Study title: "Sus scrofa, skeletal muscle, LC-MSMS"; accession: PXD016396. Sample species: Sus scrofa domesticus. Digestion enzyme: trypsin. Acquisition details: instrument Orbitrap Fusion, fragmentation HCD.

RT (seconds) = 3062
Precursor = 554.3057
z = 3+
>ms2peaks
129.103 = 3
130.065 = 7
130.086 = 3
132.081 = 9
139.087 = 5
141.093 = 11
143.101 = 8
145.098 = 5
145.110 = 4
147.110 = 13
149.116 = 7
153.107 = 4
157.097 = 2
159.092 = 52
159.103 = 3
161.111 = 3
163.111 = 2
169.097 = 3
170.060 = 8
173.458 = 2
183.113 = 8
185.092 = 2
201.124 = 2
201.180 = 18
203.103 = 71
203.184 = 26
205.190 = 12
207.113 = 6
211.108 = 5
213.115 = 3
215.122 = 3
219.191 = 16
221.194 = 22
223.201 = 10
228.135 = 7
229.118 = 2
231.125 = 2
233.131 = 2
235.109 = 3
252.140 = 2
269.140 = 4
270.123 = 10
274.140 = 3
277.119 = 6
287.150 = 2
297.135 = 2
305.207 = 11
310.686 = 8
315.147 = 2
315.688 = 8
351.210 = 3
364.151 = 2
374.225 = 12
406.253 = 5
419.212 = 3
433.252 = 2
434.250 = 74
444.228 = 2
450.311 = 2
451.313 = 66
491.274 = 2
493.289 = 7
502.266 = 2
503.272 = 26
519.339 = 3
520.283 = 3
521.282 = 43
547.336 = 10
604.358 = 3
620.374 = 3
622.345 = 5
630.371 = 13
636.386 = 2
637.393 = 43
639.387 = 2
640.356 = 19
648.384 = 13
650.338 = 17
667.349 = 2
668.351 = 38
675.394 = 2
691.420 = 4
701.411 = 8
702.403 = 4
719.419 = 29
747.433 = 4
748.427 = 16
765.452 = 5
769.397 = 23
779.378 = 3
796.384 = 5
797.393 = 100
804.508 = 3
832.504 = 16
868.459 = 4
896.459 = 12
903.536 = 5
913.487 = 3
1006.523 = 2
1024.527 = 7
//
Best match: (+304.21)-ESFEVQWK(+304.21)
Probability: 99%
Other possibilities: none close
Chemical formula: C63[13C]14H117N17[15N]2O21
Explained intensity: 53%
Backbone bonds with an ion: 7 of 7
Peak annotations:
159.09  imm W
211.11  internal-EV-H2O
228.14  internal-VQ
229.12  internal-EV
277.12  internal-FE
310.69  y2-NH3²⁺
406.25  a1
434.25  b1
451.31  y1
493.29  a2
503.27  b2-H2O
521.28  b2
637.39  y2
640.36  a3
650.34  b3-H2O
668.35  b3
748.43  y3-NH3
765.45  y3
769.40  a4
779.38  b4-H2O
797.39  b4
896.46  b5
1024.53  b6